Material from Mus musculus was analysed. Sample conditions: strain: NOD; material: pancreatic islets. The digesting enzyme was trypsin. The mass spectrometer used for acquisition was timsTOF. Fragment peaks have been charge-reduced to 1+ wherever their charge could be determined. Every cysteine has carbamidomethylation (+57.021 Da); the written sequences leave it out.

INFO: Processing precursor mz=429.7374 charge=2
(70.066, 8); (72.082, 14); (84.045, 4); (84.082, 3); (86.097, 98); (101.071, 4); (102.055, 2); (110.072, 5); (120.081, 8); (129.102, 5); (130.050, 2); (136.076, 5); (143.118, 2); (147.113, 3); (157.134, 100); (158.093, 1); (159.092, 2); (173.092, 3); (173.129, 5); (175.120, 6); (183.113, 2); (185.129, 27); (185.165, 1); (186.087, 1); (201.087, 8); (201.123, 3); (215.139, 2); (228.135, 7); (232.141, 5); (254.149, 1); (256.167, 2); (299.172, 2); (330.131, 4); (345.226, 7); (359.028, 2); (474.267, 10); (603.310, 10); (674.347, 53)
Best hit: AIAEELGR
Conf.: very high, 99%
Formula: C36H63N11O13
Error: -0.5 ppm
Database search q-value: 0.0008
Species: Mus musculus
Specificity: one end was not made by the enzyme
Residues whose order the peaks leave open: A1-I2
Fragment ions: 175.12 = y1, 232.14 = y2, 345.23 = y3, 474.27 = y4, 603.31 = y5, 674.35 = y6, 185.13 = b2, 256.17 = b3, 158.09 = y1-NH3, 157.13 = a2, 173.09 = int. AE-CO, 201.09 = int. AE, 330.13 = int. AEE, 84.05 = imm. E-H2O, 86.10 = imm. L/I, 102.06 = imm. E